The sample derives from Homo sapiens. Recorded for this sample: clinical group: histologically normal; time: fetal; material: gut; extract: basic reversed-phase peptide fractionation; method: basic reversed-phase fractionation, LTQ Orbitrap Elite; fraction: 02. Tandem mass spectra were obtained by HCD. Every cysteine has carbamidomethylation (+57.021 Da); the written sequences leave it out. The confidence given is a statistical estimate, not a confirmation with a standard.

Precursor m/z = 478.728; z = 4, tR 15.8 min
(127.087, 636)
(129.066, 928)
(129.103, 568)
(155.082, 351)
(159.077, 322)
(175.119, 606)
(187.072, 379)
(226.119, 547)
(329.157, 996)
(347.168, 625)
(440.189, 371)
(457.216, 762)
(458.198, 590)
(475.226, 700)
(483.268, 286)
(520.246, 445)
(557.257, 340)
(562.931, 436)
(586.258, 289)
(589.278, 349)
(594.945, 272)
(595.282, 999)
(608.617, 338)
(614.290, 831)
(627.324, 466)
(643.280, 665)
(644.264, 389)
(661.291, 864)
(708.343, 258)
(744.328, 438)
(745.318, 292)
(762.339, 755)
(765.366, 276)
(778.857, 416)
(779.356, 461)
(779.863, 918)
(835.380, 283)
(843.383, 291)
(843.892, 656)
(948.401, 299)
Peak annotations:
mz,ion
127.09,int(GP-CO)
129.07,b2
155.08,int(GP)
159.08,int(TG)
175.12,y1
187.07,int(GE)
226.12,b3
329.16,y3-H2O
347.17,y3
457.22,y4-H2O
458.20,y4-NH3
475.23,y4
520.25,y15+++
562.93,y16+++
586.26,y5-H2O
595.28,y17+++
614.29,y18+++
643.28,y6-H2O
644.26,y6-NH3
661.29,y6
744.33,y7-H2O
745.32,y7-NH3
762.34,y7
779.86,y15++
835.38,y16-NH3++
843.89,y16++
948.40,y9
Best hit: AGPQGPRGDKGETGEQGDR
Reliability: 0.99
Matched intensity: 77% | Backbone bonds with an ion: 10 of 18